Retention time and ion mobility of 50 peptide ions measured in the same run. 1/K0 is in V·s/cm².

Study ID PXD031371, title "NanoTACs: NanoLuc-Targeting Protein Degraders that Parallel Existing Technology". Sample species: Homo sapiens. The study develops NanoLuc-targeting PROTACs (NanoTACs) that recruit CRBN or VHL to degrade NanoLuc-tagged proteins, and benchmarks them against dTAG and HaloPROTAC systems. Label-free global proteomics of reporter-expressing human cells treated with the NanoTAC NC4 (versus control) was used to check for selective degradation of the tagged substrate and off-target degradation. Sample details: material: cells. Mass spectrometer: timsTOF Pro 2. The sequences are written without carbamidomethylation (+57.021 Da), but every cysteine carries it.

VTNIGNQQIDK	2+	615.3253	39.5	0.884
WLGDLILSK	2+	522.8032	95.1	0.838
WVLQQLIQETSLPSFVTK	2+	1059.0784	113.0	1.199
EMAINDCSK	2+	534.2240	35.0	0.837
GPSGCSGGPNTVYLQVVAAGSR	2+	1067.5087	82.0	1.153
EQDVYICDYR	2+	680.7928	63.5	0.931
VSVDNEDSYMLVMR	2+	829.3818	85.0	1.038
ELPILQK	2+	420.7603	53.5	0.753
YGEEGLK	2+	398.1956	34.1	0.727
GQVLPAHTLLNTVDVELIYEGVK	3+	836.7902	104.9	1.028
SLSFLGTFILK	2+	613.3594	106.3	0.916
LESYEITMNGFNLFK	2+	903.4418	104.5	1.081
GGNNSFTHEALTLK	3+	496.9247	55.0	0.802
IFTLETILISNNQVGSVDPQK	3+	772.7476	104.7	0.929
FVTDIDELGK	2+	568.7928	73.4	0.870
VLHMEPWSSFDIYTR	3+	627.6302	95.5	0.821
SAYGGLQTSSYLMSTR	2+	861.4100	76.0	1.052
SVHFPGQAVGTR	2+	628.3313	45.0	0.904
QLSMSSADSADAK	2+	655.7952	41.3	0.906
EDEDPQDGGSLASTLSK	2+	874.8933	61.4	1.047
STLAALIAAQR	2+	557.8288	75.4	0.905
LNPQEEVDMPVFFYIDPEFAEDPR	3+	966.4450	114.2	0.973
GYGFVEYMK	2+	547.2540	73.8	0.863
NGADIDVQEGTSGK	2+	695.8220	41.1	0.917
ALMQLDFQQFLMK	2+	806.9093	108.3	1.053
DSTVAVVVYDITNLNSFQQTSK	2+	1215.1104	110.1	1.260
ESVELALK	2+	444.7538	54.3	0.771
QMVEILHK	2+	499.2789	44.7	0.832
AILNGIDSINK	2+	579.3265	67.0	0.869
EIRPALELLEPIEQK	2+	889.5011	91.4	1.105
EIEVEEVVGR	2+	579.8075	65.5	0.864
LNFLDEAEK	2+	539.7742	68.2	0.833
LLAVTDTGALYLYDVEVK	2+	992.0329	103.3	1.148
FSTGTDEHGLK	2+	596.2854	36.7	0.871
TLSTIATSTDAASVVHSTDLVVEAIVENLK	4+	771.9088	118.1	0.985
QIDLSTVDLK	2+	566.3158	73.7	0.886
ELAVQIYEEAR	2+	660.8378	73.6	0.932
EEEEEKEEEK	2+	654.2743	11.2	0.928
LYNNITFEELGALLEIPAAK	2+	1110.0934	114.7	1.242
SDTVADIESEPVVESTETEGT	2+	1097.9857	86.1	1.191
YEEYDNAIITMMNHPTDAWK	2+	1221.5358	97.8	1.253
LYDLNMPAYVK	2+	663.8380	85.4	0.951
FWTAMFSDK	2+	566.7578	86.9	0.878
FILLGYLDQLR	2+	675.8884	107.8	0.975
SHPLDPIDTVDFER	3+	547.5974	78.2	0.778
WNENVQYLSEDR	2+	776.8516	67.2	0.976
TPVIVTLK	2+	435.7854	58.2	0.794
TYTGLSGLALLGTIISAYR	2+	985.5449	117.5	1.153
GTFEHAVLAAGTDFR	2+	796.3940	77.6	1.030
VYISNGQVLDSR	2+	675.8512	56.5	0.955